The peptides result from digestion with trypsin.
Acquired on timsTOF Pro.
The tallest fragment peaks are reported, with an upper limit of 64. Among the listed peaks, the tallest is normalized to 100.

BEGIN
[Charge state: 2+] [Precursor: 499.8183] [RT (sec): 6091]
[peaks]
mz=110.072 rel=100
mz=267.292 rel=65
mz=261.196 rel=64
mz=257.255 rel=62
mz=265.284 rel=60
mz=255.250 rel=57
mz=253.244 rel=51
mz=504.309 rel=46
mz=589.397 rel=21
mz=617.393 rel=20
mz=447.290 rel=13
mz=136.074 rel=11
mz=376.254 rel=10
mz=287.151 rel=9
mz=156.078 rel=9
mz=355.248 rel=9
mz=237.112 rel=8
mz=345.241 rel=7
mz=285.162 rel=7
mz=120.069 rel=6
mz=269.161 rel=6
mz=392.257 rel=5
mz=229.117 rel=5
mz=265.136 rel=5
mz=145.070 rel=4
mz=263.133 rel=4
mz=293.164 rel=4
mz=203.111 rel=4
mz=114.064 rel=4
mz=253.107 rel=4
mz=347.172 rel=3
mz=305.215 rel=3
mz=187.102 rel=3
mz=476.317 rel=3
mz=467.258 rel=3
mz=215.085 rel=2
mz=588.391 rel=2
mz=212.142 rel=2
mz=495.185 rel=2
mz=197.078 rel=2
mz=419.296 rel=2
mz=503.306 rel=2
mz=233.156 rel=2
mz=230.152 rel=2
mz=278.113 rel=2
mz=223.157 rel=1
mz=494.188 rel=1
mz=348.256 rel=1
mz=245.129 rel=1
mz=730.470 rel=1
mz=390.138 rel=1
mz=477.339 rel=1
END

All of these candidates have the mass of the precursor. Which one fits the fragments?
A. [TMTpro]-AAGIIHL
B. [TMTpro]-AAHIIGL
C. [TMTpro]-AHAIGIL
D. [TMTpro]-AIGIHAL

Answer: A

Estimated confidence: 90%
Annotation: 110.072: immonium H, 269.161: y2, 305.215: whole tag, 348.256: a1, 376.254: b1, 419.296: a2, 447.290: b2, 476.317: a3, 504.309: b3, 589.397: a4, 617.393: b4, 730.470: b5